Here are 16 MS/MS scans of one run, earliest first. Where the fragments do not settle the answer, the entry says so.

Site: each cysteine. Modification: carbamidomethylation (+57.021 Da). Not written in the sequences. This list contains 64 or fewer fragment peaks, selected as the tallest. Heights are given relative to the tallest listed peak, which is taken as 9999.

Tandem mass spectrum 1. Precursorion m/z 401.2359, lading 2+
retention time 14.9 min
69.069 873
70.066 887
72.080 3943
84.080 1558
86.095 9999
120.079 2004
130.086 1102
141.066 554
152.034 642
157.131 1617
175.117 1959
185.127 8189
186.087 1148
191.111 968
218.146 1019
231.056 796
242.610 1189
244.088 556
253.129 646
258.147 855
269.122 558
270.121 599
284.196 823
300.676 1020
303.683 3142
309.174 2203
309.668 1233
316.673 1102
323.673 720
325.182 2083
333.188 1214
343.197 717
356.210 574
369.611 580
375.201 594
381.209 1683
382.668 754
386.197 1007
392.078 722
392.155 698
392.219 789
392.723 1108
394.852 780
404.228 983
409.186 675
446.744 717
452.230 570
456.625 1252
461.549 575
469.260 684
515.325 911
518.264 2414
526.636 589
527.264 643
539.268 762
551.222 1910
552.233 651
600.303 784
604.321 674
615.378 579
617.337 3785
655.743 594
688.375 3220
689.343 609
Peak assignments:
ion	m/z
y(1) +R	175.117
y(3) +SA	333.188
y(4) +A	404.228
y(5) +N	518.264
y(6) +V	617.337
y(6)(2+)	309.174
y(7) +A	688.375
b(2) +LA	185.127
b(3) +V	284.196
y(6)-17	600.303
b(4)-17	381.209
a(2)	157.131
p-17(2+)	392.723
int NA	186.087
Imm-V	72.080
Imm-L/I	86.095
Suggested sequence: LAVNASAR, probable
Modifications: none
Calculated monoisotopic mass: 800.4505 Da
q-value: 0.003

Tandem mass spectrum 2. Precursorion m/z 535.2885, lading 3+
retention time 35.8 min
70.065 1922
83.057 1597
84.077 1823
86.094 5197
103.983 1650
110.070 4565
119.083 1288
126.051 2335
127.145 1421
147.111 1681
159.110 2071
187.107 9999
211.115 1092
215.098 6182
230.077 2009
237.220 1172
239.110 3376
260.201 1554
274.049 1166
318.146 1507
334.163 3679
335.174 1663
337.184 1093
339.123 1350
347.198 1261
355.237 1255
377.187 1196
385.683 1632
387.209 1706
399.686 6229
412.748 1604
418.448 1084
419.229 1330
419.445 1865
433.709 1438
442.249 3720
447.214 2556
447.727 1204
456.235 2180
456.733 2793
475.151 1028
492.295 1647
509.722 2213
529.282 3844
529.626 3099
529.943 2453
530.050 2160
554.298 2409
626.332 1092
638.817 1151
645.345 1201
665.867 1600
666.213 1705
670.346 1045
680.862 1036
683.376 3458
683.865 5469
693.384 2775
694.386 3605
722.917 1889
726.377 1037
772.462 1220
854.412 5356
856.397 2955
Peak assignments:
ion	m/z
y(1) +K	147.111
y(7)	693.384
y(7)(2+)	347.198
y(13)(2+)	683.376
b(2) +HT	239.110
b(6)(2+)	334.163
b(7)(2+) +M	399.686
b(8)(2+) +I	456.235
y(12)-17(2+)	626.332
b(8)-18(2+)	447.214
a(2)	211.115
p-18(3+)	529.282
Imm-P	70.065
Imm-L/I	86.094
Imm-H	110.070
Suggested sequence: HTPPPHMIPSPPAPK, favoured

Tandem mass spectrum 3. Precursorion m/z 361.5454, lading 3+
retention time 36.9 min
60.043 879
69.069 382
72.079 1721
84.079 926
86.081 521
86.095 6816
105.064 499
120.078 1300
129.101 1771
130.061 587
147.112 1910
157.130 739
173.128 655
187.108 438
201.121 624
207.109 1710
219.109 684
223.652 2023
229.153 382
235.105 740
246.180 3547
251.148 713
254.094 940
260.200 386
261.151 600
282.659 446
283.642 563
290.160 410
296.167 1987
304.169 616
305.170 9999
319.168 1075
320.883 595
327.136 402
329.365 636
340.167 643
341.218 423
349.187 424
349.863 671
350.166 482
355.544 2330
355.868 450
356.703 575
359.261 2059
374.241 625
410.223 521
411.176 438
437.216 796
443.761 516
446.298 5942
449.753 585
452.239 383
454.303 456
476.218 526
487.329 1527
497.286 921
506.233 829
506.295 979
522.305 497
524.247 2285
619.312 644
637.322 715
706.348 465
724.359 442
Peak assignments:
ion	m/z
y(1) +K	147.112
y(2) +V	246.180
y(3) +I	359.261
y(4) +S	446.298
y(4)(2+)	223.652
y(8)(2+)	449.753
y(9)(2+) +L	506.295
b(4)	437.216
b(4)(2+)	219.109
b(5) +S	524.247
b(6) +L	637.322
b(6)(2+)	319.168
b(7) +S	724.359
y(1)-18	129.101
y(2)-17	229.153
y(9)-18(2+)	497.286
b(5)-18	506.233
b(6)-18	619.312
b(7)-18	706.348
b(8)-18(2+)	410.223
a(2)	157.130
p-18(3+)	355.544
p-17(3+)	355.868
int SL-28	173.128
int SL	201.121
int LH	251.148
Imm-S	60.043
Imm-V	72.079
Imm-K-17	84.079
Imm-L/I	86.095
Suggested sequence: ALHDSLSIVK, secure
Modifications: none
Calculated monoisotopic mass: 1081.6132 Da
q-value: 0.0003

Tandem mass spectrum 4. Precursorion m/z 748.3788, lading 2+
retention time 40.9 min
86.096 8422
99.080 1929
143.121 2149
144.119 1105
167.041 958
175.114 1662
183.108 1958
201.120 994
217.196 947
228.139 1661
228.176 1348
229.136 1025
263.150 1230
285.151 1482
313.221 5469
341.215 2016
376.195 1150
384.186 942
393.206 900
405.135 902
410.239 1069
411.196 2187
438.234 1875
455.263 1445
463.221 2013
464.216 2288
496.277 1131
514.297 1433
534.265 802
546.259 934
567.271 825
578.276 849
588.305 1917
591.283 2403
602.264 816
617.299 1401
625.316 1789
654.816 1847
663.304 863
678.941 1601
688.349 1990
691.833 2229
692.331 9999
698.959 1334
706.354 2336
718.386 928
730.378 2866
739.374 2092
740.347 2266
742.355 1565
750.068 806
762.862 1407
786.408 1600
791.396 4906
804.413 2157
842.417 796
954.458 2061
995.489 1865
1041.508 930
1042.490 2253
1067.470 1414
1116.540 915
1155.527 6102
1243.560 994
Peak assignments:
ion	m/z
y(3) +NSR	376.195
y(4) +S	463.221
y(5) +A	534.265
y(6) +G	591.283
y(7) +T	692.331
y(8) +V	791.396
y(9) +Y	954.458
y(10) +S	1041.508
y(11) +N	1155.527
y(11)(2+)	578.276
y(14)(2+) +GGI	691.833
b(3) +LGG	228.139
b(4) +I	341.215
b(5) +N	455.263
b(8) +SYV	804.413
y(13)-17(2+)	654.816
b(5)-17	438.234
b(8)-18	786.408
a(2)	143.121
a(4)	313.221
p-18(2+)	739.374
int NSYV	464.216
Imm-L/I	86.096
Suggested sequence: LGGINSYVTGASNSR, secure
Modifications: none
Calculated monoisotopic mass: 1494.7427 Da
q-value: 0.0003

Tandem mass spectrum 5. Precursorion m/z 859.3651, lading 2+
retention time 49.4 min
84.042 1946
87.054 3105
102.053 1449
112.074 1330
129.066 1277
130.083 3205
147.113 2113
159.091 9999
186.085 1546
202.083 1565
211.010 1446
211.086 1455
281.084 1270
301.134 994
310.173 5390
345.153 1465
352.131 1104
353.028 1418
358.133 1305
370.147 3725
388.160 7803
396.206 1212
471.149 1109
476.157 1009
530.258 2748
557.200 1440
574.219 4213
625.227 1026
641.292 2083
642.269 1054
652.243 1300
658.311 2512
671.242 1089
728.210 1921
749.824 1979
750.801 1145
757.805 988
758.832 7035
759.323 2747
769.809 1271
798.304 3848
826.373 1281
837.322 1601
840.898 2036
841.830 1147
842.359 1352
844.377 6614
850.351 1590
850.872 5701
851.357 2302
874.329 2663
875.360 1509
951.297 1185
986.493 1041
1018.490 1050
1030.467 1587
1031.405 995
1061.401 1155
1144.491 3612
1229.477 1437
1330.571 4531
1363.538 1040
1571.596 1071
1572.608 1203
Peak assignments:
ion	m/z
y(1) +K	147.113
y(2) +Y	310.173
y(4) +GY	530.258
y(5) +Q	658.311
y(7) +GE	844.377
y(8) +W	1030.467
y(9) +N	1144.491
y(11) +GE	1330.571
y(12)(2+) +W	758.832
b(2) +NS	202.083
b(3) +W	388.160
b(5) +GE	574.219
b(7) +NW	874.329
b(13)	1571.596
y(1)-17	130.083
y(5)-17	641.292
y(7)-18	826.373
y(12)-18(2+)	749.824
b(3)-18	370.147
b(5)-17	557.200
b(6)-17	671.242
a(1)	87.054
p-18(2+)	850.351
int QG	186.085
Imm-E	102.053
Imm-W	159.091
b(13) M+1	1572.608
Suggested sequence: NSWGENWGEQGYYK, secure
Modifications: none
Calculated monoisotopic mass: 1716.7168 Da
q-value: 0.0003

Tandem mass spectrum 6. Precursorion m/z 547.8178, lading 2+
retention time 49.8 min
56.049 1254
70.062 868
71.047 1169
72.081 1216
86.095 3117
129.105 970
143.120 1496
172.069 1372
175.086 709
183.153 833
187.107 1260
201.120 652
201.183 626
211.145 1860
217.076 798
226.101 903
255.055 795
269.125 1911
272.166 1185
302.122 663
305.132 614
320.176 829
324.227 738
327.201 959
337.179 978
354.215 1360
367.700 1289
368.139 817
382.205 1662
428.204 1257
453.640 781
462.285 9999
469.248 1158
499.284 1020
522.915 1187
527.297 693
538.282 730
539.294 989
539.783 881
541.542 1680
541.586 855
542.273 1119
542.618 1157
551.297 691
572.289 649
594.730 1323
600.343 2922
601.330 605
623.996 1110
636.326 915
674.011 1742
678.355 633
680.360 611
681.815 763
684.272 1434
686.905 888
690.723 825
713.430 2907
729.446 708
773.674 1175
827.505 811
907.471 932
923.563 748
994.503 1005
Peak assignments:
ion	m/z
y(5)	600.343
y(6) +I	713.430
y(8) +PI	923.563
y(8)(2+)	462.285
b(2) +GN	172.069
b(3) +P	269.125
b(4) +I	382.205
int PII	324.227
Imm-L/I	86.095
Suggested sequence: GNPIITNLPR, probable
Modifications: none
Calculated monoisotopic mass: 1093.6244 Da
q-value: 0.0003

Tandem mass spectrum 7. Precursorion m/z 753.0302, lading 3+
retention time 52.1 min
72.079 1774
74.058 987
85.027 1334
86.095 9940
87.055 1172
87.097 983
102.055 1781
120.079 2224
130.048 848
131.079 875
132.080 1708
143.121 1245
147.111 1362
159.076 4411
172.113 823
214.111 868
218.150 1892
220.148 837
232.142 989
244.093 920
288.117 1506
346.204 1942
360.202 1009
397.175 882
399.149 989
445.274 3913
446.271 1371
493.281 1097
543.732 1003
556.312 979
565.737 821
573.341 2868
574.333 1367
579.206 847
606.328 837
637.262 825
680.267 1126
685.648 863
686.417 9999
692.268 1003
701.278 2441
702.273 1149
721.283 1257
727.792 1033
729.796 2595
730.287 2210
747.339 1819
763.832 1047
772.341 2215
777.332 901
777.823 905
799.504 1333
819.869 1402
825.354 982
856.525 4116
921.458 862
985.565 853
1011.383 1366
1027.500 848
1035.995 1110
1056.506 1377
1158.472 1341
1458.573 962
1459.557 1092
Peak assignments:
ion	m/z
y(1) +K	147.111
y(2) +A	218.150
y(3) +Q	346.204
y(4) +V	445.274
y(5) +Q	573.341
y(6) +I	686.417
y(7) +I	799.504
y(8) +G	856.525
y(9) +E	985.565
y(9)(2+)	493.281
y(18)(2+)	1035.995
b(3) +DAT	288.117
b(9)	1011.383
b(10) +F	1158.472
b(12)(2+) +NE	701.278
b(13) +G	1458.573
b(13)(2+)	729.796
y(5)-17	556.312
y(18)-17(2+)	1027.500
b(4)-18	399.149
b(12)-18(2+)	692.268
b(13)-17(2+)	721.283
b(14)-18(2+)	777.332
b(14)-17(2+)	777.823
a(2)	159.076
p-17(3+)	747.339
int NE	244.093
Imm-V	72.079
Imm-L/I	86.095
Imm-N	87.055
Imm-E	102.055
Imm-F	120.079
Imm-L/I M+1	87.097
Suggested sequence: DATEVNHEDFNEGIIQVQAK, secure
Modifications: none
Calculated monoisotopic mass: 2256.0659 Da
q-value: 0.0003

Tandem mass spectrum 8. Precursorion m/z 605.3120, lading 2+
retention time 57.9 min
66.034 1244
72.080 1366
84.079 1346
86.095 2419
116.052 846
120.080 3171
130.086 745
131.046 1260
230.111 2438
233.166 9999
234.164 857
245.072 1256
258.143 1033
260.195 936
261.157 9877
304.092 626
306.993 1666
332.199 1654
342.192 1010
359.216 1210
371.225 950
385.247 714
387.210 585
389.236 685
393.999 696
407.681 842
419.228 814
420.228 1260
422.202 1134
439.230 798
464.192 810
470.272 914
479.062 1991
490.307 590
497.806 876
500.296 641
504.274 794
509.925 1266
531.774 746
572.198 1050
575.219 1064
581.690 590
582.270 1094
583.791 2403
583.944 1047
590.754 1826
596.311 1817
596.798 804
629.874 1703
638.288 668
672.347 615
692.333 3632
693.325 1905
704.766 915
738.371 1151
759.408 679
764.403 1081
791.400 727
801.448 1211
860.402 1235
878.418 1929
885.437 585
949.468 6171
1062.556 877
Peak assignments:
ion	m/z
y(2) +LK	260.195
y(3) +E	389.236
y(4) +D	504.274
y(6) +GM	692.333
y(7) +V	791.400
y(8) +S	878.418
y(9) +A	949.468
y(10) +L	1062.556
y(10)(2+)	531.774
b(2) +FL	261.157
b(3) +A	332.199
b(4) +S	419.228
y(1)-17	130.086
y(3)-18	371.225
y(8)-18	860.402
b(5)-18	500.296
a(2)	233.166
p-18(2+)	596.311
p-17(2+)	596.798
int ASV	258.143
Imm-V	72.080
Imm-L/I	86.095
Imm-F	120.080
Suggested sequence: FLASVGMDELK, secure
Modifications: none
Calculated monoisotopic mass: 1208.6111 Da
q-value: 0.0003

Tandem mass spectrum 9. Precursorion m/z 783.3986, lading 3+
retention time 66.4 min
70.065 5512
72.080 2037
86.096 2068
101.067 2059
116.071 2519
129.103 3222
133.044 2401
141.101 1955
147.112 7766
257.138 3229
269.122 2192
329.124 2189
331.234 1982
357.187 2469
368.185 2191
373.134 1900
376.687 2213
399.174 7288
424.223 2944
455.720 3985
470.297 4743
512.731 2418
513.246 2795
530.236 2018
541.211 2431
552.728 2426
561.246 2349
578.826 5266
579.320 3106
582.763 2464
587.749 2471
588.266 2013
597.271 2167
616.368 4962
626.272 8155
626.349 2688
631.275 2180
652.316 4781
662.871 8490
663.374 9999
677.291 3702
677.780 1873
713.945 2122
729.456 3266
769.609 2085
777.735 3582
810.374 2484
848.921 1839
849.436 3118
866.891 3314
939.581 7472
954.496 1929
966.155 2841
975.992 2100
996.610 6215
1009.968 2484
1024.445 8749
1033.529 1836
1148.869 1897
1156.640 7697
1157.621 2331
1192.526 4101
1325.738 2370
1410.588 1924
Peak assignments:
ion	m/z
y(1) +K	147.112
y(3) +AI	331.234
y(6) +DAV	616.368
y(7) +I	729.456
y(9) +PL	939.581
y(9)(2+)	470.297
y(10) +G	996.610
y(11) +C	1156.640
y(11)(2+)	578.826
y(13)(2+) +PA	662.871
y(16)(2+) +QED	848.921
b(3) +FHN	399.174
b(6) +PGV	652.316
b(9) +QED	1024.445
b(9)(2+)	512.731
b(10)(2+) +P	561.246
b(11) +A	1192.526
b(15)(2+)	810.374
y(1)-18	129.103
b(11)-17(2+)	588.266
a(2)	257.138
int QED	373.134
Imm-P	70.065
Imm-V	72.080
Imm-L/I	86.096
Imm-C(cam)	133.044
y(13)(2+) M+1	663.374
Suggested sequence: FHNPGVQEDPACGPLIDAVAIK, secure
Modifications: only the fixed ones
Calculated monoisotopic mass: 2347.1631 Da
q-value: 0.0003

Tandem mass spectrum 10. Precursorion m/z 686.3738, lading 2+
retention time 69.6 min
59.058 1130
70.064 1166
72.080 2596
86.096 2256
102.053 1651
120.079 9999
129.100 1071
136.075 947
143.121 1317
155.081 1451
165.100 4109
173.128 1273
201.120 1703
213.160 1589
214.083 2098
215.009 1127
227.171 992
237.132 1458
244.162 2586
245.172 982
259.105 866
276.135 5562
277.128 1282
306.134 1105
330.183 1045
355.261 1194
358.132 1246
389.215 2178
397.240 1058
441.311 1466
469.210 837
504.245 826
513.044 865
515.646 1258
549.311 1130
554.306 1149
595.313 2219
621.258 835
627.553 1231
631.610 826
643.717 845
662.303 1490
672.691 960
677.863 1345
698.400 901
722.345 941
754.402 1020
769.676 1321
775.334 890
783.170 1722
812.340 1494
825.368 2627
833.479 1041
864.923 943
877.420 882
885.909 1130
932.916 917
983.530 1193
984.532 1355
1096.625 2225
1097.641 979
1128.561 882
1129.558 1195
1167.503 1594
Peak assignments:
ion	m/z
y(2) +PK	244.162
y(6)	698.400
y(9) +GEV	983.530
y(10) +I	1096.625
b(2) +FQ	276.135
b(3) +I	389.215
b(10)	1128.561
b(2)-17	259.105
p-17(2+)	677.863
Imm-P	70.064
Imm-V	72.080
Imm-L/I	86.096
Imm-F	120.079
y(9) M+1	984.532
b(10) M+1	1129.558
Suggested sequence: FQIGEVFAHVPK, probable
Modifications: none
Calculated monoisotopic mass: 1370.7347 Da
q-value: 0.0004

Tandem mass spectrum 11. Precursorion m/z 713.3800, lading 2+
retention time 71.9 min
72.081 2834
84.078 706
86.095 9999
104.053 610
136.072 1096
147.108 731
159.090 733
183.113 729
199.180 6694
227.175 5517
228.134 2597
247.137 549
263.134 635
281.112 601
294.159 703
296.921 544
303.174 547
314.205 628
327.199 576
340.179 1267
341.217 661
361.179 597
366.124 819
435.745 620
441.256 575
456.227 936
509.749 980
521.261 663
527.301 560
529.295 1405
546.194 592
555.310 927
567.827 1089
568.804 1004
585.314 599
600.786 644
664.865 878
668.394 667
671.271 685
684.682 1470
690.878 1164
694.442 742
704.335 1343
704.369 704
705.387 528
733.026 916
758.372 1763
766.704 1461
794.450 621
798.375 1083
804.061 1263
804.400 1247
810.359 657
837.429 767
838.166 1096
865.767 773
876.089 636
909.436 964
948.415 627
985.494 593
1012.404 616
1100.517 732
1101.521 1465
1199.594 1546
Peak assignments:
ion	m/z
y(6)	758.372
y(8) +NI	985.494
y(9) +D	1100.517
y(10) +V	1199.594
b(2) +LI	227.175
b(5) +VDN	555.310
b(6) +I	668.394
a(2)	199.180
p-18(2+)	704.369
int NI	228.134
Imm-V	72.081
Imm-L/I	86.095
Imm-Y	136.072
Suggested sequence: LIVDNISYDFVK, probable
Modifications: none
Calculated monoisotopic mass: 1424.7551 Da
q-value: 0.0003

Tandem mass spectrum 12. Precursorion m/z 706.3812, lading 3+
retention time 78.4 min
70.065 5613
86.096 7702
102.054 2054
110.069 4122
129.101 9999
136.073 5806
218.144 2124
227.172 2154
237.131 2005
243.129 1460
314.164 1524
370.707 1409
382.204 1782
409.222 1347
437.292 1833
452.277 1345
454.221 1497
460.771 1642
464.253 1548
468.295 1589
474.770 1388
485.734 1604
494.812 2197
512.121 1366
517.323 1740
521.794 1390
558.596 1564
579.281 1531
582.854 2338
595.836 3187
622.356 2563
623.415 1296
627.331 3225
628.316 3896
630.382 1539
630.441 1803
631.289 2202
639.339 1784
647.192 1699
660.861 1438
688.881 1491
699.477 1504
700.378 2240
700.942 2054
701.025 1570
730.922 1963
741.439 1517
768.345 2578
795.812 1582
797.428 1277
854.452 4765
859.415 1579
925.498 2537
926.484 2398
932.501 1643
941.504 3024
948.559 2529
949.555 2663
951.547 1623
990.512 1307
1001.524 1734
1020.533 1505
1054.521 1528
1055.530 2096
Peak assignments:
ion	m/z
y(5)	630.382
y(8) +NEF	1020.533
y(11)(2+) +LDK	688.881
y(16)(2+)	990.512
b(2) +HV	237.131
Imm-L/I	86.096
Imm-E	102.054
Imm-H	110.069
Suggested sequence: HVELFDLDKNEFIQLTR, probable
Modifications: none
Calculated monoisotopic mass: 2116.0953 Da
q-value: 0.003

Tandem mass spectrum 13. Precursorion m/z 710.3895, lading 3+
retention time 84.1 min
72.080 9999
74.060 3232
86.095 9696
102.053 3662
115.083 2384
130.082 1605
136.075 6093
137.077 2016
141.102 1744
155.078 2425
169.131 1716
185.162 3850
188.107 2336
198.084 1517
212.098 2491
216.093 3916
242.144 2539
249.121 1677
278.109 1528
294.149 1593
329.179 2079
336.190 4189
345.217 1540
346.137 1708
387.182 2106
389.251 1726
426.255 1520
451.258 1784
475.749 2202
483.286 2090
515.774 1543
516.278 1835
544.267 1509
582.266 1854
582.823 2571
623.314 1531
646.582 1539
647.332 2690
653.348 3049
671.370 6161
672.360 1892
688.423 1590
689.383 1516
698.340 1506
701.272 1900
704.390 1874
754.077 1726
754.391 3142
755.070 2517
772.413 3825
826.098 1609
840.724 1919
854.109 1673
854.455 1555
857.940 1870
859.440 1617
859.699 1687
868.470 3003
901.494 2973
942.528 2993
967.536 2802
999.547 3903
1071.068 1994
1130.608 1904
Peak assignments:
ion	m/z
y(1)(2+) +K	74.060
y(6)	671.370
y(6)(2+)	336.190
y(7) +T	772.413
y(9) +GL	942.528
y(10) +G	999.547
b(3) +TNI	329.179
b(8)	868.470
b(9) +V	967.536
b(10) +Y	1130.608
b(2)-18	198.084
a(2)	188.107
p-18(3+)	704.390
Imm-V	72.080
Imm-L/I	86.095
Imm-Y	136.075
Suggested sequence: TNIPVTELVYGGLTPADLQK, probable
Modifications: none
Calculated monoisotopic mass: 2128.1416 Da
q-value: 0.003

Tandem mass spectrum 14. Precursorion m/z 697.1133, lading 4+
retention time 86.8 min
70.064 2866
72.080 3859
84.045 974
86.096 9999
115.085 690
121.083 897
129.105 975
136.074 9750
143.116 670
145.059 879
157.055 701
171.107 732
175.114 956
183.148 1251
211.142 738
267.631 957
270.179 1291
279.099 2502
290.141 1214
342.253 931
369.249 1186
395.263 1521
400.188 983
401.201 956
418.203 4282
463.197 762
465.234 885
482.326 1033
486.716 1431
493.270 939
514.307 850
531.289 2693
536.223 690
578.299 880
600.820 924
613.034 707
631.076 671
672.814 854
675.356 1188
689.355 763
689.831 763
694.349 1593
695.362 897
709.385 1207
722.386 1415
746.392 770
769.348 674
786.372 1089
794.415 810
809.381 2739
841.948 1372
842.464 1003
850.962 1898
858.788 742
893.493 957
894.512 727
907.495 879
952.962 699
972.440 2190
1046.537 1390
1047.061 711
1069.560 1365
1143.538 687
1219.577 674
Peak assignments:
ion	m/z
y(2) +DR	290.141
y(3) +Q	418.203
y(4) +L	531.289
y(5) +Y	694.349
y(6) +D	809.381
y(7) +Y	972.440
y(7)(2+)	486.716
b(3) +IGV	270.179
b(4) +V	369.249
b(5) +L	482.326
b(16)(2+)	722.386
b(19)(2+) +ISG	850.962
b(20)(2+) +I	907.495
b(22)(2+) +YD	1046.537
y(3)-18	400.188
y(22)-18(2+)	1143.538
b(19)-18(2+)	841.948
a(2)	143.116
int SG	145.059
int YD	279.099
Imm-P	70.064
Imm-V	72.080
Imm-Q-17	84.045
Imm-L/I	86.096
Imm-Y	136.074
Suggested sequence: IGVVLSGGQAPGGHNVISGIYDYLQDR, probable
Modifications: none
Calculated monoisotopic mass: 2784.4195 Da
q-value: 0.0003

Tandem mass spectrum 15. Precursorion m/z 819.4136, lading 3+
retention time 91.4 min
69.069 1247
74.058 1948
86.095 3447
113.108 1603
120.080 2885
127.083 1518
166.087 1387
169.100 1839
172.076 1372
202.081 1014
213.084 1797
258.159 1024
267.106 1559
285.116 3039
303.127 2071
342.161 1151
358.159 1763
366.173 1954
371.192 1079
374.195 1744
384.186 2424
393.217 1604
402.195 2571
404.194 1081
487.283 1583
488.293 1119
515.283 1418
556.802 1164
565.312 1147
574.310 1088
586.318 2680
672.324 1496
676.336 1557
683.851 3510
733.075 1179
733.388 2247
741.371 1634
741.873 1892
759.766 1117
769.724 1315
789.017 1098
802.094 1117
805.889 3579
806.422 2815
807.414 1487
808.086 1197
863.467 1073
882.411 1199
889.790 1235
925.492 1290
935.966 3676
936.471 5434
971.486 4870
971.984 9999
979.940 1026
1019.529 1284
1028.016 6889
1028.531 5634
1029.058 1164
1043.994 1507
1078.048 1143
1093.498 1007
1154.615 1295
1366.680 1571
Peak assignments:
ion	m/z
y(9)	1154.615
y(11) +PD	1366.680
y(11)(2+)	683.851
y(12)(2+) +D	741.371
y(13)(2+) +E	805.889
y(15)(2+) +FI	935.966
y(16)(2+) +A	971.486
y(17)(2+) +I	1028.016
b(3) +GGS	202.081
b(4) +T	303.127
b(5) +V	402.195
b(6) +I	515.283
b(7) +A	586.318
b(8) +F	733.388
y(17)-17(2+)	1019.529
b(4)-18	285.116
b(5)-18	384.186
a(6)	487.283
int IED	358.159
Imm-L/I	86.095
Imm-F	120.080
y(12)(2+) M+1	741.873
y(15)(2+) M+1	936.471
y(16)(2+) M+1	971.984
Suggested sequence: GGSTVIAFIEDPDGYKFELLER, probable
Modifications: none
Calculated monoisotopic mass: 2455.2271 Da
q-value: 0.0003

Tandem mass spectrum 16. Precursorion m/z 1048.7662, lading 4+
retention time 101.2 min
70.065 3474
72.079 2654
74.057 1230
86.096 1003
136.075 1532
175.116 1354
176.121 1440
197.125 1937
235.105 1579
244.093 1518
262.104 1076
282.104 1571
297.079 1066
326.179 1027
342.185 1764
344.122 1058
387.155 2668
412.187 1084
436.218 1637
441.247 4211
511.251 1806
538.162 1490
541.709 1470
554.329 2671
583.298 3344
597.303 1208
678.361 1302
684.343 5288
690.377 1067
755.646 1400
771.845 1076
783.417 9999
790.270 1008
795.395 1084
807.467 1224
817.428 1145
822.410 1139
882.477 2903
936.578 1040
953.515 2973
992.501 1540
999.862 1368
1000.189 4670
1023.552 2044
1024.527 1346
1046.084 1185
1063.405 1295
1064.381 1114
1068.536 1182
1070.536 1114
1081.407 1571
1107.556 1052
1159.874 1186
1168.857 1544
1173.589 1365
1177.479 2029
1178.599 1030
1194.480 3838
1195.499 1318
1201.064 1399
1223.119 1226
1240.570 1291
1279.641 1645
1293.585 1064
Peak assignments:
ion	m/z
y(1) +R	175.116
y(4) +FNF	583.298
y(5) +T	684.343
y(6) +V	783.417
y(7) +V	882.477
y(8) +A	953.515
y(9) +D	1068.536
y(11) +DG	1240.570
y(22)(2+)	1173.589
y(23)(2+) +V	1223.119
y(24)(2+) +I	1279.641
y(28)(3+)	1000.189
b(7)	790.270
b(9) +QY	1081.407
b(10) +L	1194.480
y(10)-18	1107.556
y(15)-17(2+)	795.395
b(9)-18	1063.405
b(9)-17	1064.381
b(10)-17	1177.479
int PV	197.125
int DQ	244.093
int PPFV	441.247
int PPFVI	554.329
Imm-P	70.065
Imm-V	72.079
Imm-L/I	86.096
Imm-Y	136.075
Suggested sequence: EETNSNDQYLPPFVIVDENGKPVGPIVDGDAVVTFNFR, probable
Modifications: none
Calculated monoisotopic mass: 4191.0437 Da
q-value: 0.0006

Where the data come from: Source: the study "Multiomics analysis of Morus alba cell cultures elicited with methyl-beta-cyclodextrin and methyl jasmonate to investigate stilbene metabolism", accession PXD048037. Organism of origin: Morus alba. Lyophilized cells washed, phenol protein extraction, methanol/ammonium acetate precipitation, trypsin digestion, C18 cleanup; Agilent 1290 UHPLC with AdvanceBio Peptide mapping column, 3-40% ACN gradient, 6550 iFunnel Q-TOF, Auto MS/MS top 20, label-free. Sample details: material: suspension culture cells; extract: total protein, phenol extraction, tryptic digest. The digesting enzyme was trypsin. Which instrument and fragmentation? 6550 iFunnel Q-TOF LC/MS and CID.